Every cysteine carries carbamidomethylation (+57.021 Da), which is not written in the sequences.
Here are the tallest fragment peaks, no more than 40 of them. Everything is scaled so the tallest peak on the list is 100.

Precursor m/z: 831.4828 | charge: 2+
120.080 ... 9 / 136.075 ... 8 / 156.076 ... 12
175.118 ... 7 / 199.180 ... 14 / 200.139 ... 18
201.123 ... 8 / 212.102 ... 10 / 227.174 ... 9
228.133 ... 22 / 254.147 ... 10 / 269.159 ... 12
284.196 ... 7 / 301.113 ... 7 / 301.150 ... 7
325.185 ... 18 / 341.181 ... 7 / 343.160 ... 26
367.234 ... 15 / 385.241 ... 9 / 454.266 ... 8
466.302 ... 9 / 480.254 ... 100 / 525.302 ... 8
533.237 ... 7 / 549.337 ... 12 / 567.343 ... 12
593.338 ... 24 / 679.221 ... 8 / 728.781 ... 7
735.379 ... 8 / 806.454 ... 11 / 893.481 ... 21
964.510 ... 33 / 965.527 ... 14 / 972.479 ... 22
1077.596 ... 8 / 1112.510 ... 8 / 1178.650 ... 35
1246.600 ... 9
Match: LLGTVTIASGGVLPNIH [99%]
Chemical formula: C75H128N20O22
Calculated monoisotopic mass: 1660.9512 Da
Mass error: -0.1 ppm
Share of listed intensity explained: 69%
Backbone bonds with an ion: 12 of 16
Precursor neutral mass: 1660.951 Da
Cleavage: one end was not made by the enzyme
Order not shown by the fragments: G10-V12, P14-N15
Fragment matches: y4 at 480.254; y12 at 1178.650; y10 at 964.510; y5 at 593.338; int NI at 228.133; y9 at 893.481; int NI-CO at 200.139; int LPN at 325.185; b4-H2O at 367.234; a2 at 199.180; y1 at 156.076; y2 at 269.159; b6-H2O at 567.343; y8 at 806.454; int PN at 212.102; b2 at 227.174; b4 at 385.241; b5-H2O at 466.302; y11 at 1077.596; int TV at 201.123; int SGGV at 301.150; b3 at 284.196

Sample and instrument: Seawater sequentially filtered (10, 3, 0.2 µm); 0.2 µm filter proteins extracted, TCA precipitated, SDS-PAGE separated into 20 gel slices, in-gel trypsin digestion; label-free LC-MS/MS on Q Exactive. The sample: organism: bacterioplankton community (unclassified bacteria); material: seawater, 0.2-3 µm filter fraction (free-living bacteria); setting: coastal North Sea, 1 m depth, spring phytoplankton bloom; time: sampling day 7; time of day: 9 pm (late); fraction: gel slice 19. Proteolysis: trypsin. Fragmentation: HCD; instrument: Q Exactive.